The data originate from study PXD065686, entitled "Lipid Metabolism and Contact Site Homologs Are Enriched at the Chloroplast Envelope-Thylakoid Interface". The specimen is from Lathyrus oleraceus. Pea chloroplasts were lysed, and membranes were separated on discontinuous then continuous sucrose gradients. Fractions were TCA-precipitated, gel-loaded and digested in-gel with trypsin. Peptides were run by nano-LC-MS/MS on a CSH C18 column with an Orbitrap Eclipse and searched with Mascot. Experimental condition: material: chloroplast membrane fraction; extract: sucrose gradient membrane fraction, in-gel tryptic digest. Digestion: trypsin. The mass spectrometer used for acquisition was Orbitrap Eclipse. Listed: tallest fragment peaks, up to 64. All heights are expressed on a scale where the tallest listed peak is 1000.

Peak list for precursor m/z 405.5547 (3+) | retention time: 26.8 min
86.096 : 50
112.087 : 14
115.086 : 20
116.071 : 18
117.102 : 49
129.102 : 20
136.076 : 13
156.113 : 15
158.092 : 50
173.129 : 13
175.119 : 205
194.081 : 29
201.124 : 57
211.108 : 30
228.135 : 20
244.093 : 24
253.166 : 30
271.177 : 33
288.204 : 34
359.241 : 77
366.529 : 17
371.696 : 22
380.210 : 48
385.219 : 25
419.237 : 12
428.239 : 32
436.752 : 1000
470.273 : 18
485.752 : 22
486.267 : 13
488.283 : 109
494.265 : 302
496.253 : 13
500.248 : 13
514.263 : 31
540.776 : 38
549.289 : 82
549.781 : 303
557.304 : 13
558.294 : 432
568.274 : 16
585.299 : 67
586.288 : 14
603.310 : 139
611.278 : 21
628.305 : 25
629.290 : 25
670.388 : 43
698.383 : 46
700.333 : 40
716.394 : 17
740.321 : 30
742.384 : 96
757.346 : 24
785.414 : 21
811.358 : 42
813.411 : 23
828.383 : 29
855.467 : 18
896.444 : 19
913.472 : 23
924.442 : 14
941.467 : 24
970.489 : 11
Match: VQDIRDEALR (99%)
Modifications: none
Elemental formula: C50H87N17O18
Calculated mass: 1213.6415 Da
Precursor mass error: +0.6 ppm
Explained intensity: 80%
Residues the ladder does not order: none
Assignments: 86.096 L/I immonium, 112.087 R-17 immonium, 158.092 y1-17, 175.119 y1, 211.108 b2-17, 228.135 b2, 244.093 internal QD, 271.177 y2-17, 288.204 y2, 359.241 y3, 371.696 y6-17^2+, 380.210 y6^2+, 385.219 internal DIR, 428.239 y7-17^2+, 436.752 y7^2+, 470.273 y4-18, 485.752 y8-17^2+, 488.283 y4, 494.265 y8^2+, 500.248 internal DIRD, 514.263 internal IRDE, 549.289 y9-18^2+, 549.781 y9-17^2+, 558.294 y9^2+, 585.299 y5-18, 586.288 y5-17, 603.310 y5, 742.384 y6-17, 855.467 y7-17, 970.489 y8-17